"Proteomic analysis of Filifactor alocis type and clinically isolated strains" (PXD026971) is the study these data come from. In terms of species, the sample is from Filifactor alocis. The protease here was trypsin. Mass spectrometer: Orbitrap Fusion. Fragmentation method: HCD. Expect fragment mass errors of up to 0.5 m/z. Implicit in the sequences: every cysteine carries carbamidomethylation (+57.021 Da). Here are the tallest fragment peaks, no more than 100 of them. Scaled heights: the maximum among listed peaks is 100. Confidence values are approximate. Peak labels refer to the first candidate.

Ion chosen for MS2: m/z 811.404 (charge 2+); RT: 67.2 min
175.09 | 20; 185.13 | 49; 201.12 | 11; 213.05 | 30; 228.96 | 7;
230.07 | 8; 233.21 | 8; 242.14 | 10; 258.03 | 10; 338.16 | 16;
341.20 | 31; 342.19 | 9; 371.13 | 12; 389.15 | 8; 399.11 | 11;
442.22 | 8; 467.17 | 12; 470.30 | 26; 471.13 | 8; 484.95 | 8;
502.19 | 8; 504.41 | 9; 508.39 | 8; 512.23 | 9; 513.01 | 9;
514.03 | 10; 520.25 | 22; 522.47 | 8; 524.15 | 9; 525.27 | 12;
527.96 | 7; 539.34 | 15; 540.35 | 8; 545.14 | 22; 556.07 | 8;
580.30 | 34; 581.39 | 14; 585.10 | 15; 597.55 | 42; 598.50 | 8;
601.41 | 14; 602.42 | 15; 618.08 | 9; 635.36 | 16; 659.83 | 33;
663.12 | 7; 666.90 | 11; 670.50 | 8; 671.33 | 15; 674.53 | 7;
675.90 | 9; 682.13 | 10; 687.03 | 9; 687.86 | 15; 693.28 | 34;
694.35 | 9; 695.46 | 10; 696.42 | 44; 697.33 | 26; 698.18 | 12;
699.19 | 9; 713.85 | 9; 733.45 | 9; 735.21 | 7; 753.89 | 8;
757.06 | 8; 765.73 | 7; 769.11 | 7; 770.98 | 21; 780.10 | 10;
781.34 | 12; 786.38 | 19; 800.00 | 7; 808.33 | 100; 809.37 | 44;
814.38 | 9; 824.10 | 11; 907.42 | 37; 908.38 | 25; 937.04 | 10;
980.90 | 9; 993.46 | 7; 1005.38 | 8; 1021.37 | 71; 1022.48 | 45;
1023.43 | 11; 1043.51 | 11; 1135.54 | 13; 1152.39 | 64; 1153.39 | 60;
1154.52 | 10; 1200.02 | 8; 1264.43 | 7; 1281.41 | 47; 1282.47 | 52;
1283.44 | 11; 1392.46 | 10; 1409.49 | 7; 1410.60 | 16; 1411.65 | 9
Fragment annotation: y1 = 175.09; y2 = 338.16; y4 = 580.30; y5 = 693.28; y6 = 808.33; y7 = 907.42; y8 = 1021.37; y9 = 1152.39; y10 = 1281.41; y11 = 1409.49; b2 = 213.05; b3 = 341.20; b4 = 470.30; b7 = 814.38; y10-17 = 1264.43; y11-18^2+ = 696.42; a2 = 185.13; a4 = 442.22; a7 = 786.38; b4 M+1 = 471.13; y4 M+1 = 581.39; y5 M+1 = 694.35; y6 M+1 = 809.37; y7 M+1 = 908.38; y8 M+1 = 1022.48
Interpretation: VLQEMNVDINQYR - almost certain
Elemental formula: C69H112N20O23S | Calculated mass: 1620.7930 Da | Backbone bonds with an ion: 10 of 12 | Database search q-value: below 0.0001 | Protein: Chaperone protein ClpB (clpB, D6GPV1) | Position in protein: 49-61 | Precursor neutral mass: 1620.793 Da | Stretches of unproven order: V1-L2, N10-Q11